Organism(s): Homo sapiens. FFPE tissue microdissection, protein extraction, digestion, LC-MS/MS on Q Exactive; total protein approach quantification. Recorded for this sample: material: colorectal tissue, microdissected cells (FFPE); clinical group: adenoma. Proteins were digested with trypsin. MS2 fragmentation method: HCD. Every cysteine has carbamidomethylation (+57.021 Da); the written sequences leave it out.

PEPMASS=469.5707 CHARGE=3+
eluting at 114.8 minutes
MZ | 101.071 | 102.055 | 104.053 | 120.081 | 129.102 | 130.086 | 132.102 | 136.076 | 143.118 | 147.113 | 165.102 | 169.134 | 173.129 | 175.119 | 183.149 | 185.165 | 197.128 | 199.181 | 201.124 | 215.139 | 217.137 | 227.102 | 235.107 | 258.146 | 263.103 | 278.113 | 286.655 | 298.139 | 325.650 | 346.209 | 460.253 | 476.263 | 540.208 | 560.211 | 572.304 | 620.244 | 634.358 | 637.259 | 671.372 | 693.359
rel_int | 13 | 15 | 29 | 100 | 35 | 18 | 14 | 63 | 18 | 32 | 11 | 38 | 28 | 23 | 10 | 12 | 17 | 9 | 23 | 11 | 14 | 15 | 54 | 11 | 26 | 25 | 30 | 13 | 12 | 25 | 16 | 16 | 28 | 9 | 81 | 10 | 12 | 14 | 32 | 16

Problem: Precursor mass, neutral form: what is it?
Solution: Applying (m/z − 1.00728) × 3 yields 1405.690 Da.

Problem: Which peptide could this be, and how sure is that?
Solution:
1. DFYNPVVPEAQK | 99%

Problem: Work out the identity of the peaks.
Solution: 120.081 [immonium F] | 572.304 [y5+] | 136.076 [immonium Y] | 235.107 [a2+] | 169.134 [int(PV-CO)] | 129.102 [y1-H2O+] | 147.113 [y1+] | 671.372 [y6+] | 286.655 [y5++] | 540.208 [b4+] | 263.103 [b2+] | 346.209 [y3+] | 278.113 [int(YN)] | 130.086 [y1-NH3+] | 197.128 [int(PV)] | 227.102 [int(PE)] | 102.055 [immonium E] | 637.259 [b5+] | 101.071 [immonium Q] | 298.139 [int(PEA)] | 258.146 [y2-NH3+]

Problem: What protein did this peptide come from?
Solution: Claudin-3 (CLDN3, O15551), residues 145 to 156.